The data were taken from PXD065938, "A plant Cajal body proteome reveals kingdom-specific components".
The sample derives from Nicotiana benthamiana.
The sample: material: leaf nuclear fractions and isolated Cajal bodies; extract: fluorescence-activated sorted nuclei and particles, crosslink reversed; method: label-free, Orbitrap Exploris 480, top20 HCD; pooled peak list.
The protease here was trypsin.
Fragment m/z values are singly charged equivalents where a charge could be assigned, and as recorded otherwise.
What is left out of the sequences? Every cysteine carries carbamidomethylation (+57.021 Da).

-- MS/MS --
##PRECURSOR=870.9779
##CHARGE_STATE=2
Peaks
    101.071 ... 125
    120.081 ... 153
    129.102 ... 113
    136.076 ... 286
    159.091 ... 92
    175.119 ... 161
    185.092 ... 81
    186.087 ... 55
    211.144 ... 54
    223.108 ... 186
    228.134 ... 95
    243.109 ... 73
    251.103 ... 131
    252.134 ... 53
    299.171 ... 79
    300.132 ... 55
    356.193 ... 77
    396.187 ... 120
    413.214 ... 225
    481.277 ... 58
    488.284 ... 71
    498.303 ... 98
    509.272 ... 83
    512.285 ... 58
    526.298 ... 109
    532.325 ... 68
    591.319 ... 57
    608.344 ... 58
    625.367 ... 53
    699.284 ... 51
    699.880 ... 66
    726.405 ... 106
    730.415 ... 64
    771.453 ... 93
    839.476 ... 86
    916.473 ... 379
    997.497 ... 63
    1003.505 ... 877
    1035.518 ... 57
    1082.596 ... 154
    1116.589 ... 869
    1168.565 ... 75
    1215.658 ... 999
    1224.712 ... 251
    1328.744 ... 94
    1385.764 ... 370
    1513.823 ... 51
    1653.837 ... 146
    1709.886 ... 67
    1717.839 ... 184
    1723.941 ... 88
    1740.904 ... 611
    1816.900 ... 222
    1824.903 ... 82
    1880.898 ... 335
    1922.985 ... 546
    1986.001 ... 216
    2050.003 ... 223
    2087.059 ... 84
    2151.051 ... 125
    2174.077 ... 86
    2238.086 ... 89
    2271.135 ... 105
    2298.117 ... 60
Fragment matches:
imm Q: 101.071
y1: 175.119
int QG: 186.087
b2: 228.134
int NQ: 243.109
int QGI: 299.171
int NQG: 300.132
b3: 356.193
b4-NH3: 396.187
b4: 413.214
y4: 488.284
a5: 498.303
b5-NH3: 509.272
b5: 526.298
b6: 625.367
y6: 730.415
y8: 916.473
y9: 1003.505
y10: 1116.589
y11: 1215.658
y12: 1328.744
y13: 1385.764
y14: 1513.823
First choice: LNQGIVLSGELEALER - firm
Formula: C75H129N21O26; Error: -0.3 ppm; Explained intensity: 48%; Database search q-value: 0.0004; Measured neutral mass: 1739.941 Da; Order taken from the database: L1-N2, G9-E10, L11-E12, A13-E15